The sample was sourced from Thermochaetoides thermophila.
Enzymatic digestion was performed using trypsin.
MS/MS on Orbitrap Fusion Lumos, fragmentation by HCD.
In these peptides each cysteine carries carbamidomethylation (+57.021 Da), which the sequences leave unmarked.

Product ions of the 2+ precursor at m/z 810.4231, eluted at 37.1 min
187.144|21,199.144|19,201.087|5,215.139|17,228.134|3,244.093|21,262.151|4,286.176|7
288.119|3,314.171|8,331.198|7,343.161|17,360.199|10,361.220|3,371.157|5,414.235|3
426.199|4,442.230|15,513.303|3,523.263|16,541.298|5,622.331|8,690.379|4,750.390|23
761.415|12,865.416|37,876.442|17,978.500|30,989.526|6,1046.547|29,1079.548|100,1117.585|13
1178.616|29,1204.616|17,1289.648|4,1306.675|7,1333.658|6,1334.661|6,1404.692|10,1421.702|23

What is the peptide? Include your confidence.
  VVDQVTLDQVYGGAR | 0.99

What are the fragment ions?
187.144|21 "?",199.144|19 "b2",201.087|5 "?",215.139|17 "?",228.134|3 "QV internal",244.093|21 "DQ internal",262.151|4 "?",286.176|7 "a3"
288.119|3 "?",314.171|8 "b3",331.198|7 "?",343.161|17 "VDQ internal",360.199|10 "y4",361.220|3 "?",371.157|5 "?",414.235|3 "a4"
426.199|4 "?",442.230|15 "b4",513.303|3 "a5",523.263|16 "y5",541.298|5 "b5",622.331|8 "y6",690.379|4 "?",750.390|23 "y7"
761.415|12 "?",865.416|37 "y8",876.442|17 "?",978.500|30 "y9",989.526|6 "?",1046.547|29 "?",1079.548|100 "y10",1117.585|13 "?"
1178.616|29 "y11",1204.616|17 "?",1289.648|4 "y12-NH3",1306.675|7 "y12",1333.658|6 "?",1334.661|6 "?",1404.692|10 "?",1421.702|23 "y13"
Apparently also in the isolation window: TLAESAGLDATEVVSR (2+, m/z 809.92): 215.139: b2 | 262.151: y2 | 361.220: y3 | 690.379: y6 | 761.415: y7 | 876.442: y8 | 989.526: y9 | 1046.547: y10 | 1117.585: y11 | 1204.616: y12 | 1333.658: y13 | 1404.692: y14